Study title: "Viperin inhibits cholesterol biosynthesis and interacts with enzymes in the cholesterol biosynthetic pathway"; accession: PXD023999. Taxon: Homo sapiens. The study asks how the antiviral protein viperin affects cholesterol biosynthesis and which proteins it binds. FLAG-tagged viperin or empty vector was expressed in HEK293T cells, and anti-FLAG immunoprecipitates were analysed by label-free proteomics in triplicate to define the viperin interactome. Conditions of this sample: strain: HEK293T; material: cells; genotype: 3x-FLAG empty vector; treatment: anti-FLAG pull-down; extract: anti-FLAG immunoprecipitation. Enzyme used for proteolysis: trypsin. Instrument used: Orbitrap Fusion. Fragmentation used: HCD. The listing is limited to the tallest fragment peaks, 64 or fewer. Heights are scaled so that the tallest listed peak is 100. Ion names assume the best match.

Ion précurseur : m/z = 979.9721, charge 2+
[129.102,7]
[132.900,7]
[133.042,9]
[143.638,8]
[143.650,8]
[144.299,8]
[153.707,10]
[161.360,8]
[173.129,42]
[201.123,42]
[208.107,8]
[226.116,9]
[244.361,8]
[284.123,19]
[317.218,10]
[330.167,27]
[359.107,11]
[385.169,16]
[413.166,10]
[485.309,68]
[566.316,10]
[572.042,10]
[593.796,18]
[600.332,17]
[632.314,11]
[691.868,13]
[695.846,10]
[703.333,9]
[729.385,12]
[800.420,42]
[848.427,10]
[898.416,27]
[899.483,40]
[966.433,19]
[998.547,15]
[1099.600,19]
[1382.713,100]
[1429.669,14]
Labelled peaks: 317.218 y3 +GLK; 485.309 y5 +PA; 600.332 y6 +D; 729.385 y7 +E; 800.420 y8 +A; 899.483 y9 +V; 998.547 y10 +V; 1099.600 y11 +T; 1382.713 y14 +PGE; 691.868 y14^2; 201.123 b2 +SL; 330.167 b3 +E; 129.102 y1-H2O; 173.129 a2; 284.123 int. PGE; 385.169 int. PGET; 413.166 int. AEDP; 133.042 Imm-C(cam)
Interpretation: SLESC[Carbamidomethyl]PGETVVAEDPAGLK
Assignment confidence: confident, 99%
Runners-up: n/a
Modified residues: carbamidomethylation on C5
Theoretical neutral mass: 1957.9303 Da
Precursor mass error: -0.3 ppm
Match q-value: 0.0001
From protein: Transcription termination factor 2 (TTF2, Q9UNY4)
Taxon: Homo sapiens
Observed mass: 1957.930 Da
Residues whose order the peaks leave open: S1-L2, S4-C5, P6-E8, P15-A16, G17-K19